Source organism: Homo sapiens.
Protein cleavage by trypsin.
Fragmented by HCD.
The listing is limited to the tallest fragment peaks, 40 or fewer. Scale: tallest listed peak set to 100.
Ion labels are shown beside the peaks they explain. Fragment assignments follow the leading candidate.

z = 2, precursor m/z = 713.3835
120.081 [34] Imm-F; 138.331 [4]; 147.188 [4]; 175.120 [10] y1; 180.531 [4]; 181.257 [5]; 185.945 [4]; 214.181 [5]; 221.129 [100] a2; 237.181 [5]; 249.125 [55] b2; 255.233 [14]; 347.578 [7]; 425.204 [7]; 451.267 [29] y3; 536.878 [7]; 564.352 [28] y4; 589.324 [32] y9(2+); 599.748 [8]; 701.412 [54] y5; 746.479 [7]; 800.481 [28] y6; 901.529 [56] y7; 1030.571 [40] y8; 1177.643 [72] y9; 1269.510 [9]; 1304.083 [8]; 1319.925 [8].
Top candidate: TFFETVHIYLR
ID confidence: 99%
Modifications: none; Formula: C69H100N16O17; Calculated monoisotopic mass: 1424.7452 Da; Error: +5.1 ppm; Bonds covered: 8 of 10; Neutral mass: 1424.752 Da; Order not shown by the fragments: T1-F2, Y9-L10